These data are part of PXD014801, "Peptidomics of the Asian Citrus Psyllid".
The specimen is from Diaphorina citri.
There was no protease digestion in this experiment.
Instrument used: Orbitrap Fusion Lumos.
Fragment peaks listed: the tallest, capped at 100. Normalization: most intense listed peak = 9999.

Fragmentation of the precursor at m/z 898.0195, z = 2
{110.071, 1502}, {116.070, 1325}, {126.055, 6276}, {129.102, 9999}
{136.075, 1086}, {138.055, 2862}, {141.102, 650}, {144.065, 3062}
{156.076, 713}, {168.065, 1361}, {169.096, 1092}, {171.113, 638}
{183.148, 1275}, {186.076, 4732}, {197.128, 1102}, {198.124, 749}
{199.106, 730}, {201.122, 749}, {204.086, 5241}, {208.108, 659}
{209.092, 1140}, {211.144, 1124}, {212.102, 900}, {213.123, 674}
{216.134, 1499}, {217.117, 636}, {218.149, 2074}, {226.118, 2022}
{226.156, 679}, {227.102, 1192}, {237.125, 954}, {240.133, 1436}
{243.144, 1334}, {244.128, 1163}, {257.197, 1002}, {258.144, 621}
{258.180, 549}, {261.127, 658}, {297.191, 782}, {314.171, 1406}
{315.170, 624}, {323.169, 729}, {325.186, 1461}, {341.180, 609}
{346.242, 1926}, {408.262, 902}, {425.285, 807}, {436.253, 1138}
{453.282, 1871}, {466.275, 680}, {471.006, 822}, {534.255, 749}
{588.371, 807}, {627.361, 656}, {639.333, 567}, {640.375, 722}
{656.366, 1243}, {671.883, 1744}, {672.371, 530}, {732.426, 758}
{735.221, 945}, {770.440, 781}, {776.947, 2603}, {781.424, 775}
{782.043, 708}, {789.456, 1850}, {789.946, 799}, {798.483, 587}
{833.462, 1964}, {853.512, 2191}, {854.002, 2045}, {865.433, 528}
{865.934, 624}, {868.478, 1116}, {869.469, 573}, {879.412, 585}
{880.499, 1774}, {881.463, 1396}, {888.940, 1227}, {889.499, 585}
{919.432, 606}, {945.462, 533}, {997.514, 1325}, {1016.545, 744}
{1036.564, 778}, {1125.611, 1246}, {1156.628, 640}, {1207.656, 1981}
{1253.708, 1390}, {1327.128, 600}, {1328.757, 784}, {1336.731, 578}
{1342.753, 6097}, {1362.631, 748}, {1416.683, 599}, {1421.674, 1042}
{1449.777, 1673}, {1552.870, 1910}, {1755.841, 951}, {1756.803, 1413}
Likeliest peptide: KNPLPTKEAIDLEKKA
Chance of being right: 0.90
Lower-ranked matches: none found
Mods: none | Calculated monoisotopic mass: 1794.0251 Da | Precursor error: -0.4 ppm | Bonds covered: 7 of 15 | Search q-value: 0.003 | Protein: Thymosin beta (LOC103524312, A0A1S4ES95) | Organism: Diaphorina citri | Precursor neutral mass: 1794.024 Da | Order not shown by the fragments: K1-N2, P3-L4, P5-K7, E8-D11, L12-E13
Peak labels: y(2)-NH3 = 201.122, y(2) = 218.149, b(2)-NH3 = 226.118, b(2) = 243.144, int EAI = 314.171, b(3)-NH3 = 323.169, int NPL = 325.186, y(3) = 346.242, a(4) = 425.285, b(4)-NH3 = 436.253, b(4) = 453.282, y(5) = 588.371, y(12)^2+ = 671.883, y(14)^2+ = 776.947, b(14)^2+ = 789.456, y(7)-H2O = 798.483, b(15)^2+ = 853.512, parent-NH3^2+ = 889.499, y(9) = 1016.545, b(11) = 1207.656, y(12) = 1342.753, b(13) = 1449.777, y(14) = 1552.870